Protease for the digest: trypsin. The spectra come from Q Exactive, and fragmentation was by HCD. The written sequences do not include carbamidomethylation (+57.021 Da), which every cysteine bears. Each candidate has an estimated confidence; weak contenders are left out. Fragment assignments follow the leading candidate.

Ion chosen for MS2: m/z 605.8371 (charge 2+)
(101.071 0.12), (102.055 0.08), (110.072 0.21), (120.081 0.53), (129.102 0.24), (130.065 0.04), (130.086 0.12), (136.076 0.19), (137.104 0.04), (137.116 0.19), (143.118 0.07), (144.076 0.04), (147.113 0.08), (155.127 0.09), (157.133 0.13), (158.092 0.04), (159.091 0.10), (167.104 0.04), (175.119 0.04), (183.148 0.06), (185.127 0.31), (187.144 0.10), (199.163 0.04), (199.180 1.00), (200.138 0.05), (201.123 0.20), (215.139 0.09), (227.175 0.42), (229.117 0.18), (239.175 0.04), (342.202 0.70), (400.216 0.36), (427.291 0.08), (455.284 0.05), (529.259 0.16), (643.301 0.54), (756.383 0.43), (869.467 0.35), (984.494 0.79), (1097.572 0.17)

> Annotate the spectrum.
a2: 199.18
y9: 984.49
b3: 342.20
y6: 643.30
y7: 756.38
b2: 227.18
y4: 400.22
y8: 869.47
y1: 185.13
internal LD-CO: 201.12
internal LD: 229.12
y10: 1097.57
y5: 529.26
a4: 427.29
Imm-E: 102.06
b4: 455.28

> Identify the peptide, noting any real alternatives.
ILDLLNEGSAR[+10.0083]
P(correct): 0.99

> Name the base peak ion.
At m/z 199.180 the ion is a2, which denotes the first 2 residues (IL), charge 1+, minus CO.

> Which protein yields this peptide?
Kinesin-like protein KIF22 (KIF22, Q14807), residues 592 to 602.